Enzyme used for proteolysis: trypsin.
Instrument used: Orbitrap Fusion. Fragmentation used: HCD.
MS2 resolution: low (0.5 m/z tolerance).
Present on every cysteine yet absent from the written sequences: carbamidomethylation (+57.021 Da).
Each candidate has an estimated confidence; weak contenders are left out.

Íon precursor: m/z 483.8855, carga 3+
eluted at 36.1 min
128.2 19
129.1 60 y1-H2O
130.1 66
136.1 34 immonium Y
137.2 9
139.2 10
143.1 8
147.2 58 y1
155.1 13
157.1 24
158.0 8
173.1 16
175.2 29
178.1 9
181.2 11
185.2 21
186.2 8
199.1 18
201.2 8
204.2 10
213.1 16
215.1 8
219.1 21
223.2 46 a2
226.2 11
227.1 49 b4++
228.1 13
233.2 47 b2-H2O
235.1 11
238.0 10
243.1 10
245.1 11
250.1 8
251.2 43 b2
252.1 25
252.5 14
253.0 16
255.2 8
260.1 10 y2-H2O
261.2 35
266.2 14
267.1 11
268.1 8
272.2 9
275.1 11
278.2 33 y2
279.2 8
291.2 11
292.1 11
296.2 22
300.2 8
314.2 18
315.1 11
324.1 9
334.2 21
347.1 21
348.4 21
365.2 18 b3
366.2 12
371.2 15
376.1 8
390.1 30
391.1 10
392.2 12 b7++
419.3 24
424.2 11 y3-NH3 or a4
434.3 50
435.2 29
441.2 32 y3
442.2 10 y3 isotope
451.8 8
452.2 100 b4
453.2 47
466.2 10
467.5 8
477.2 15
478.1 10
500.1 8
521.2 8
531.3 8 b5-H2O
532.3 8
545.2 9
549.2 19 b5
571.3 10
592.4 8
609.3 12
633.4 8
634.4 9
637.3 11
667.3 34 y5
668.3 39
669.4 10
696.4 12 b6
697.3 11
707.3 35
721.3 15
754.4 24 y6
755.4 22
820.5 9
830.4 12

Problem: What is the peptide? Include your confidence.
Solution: HINSPM(ox)SPEYMK 0.99

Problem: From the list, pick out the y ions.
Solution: y1, y2, y3, y5 and y6.

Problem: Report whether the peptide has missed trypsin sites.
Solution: It has none.

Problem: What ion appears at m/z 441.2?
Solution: The peak at m/z 441.2 comes from y3, that is, the last 3 residues (YMK), charge 1+.

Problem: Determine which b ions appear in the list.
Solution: b2, b3, b4, b5, b6 and b7.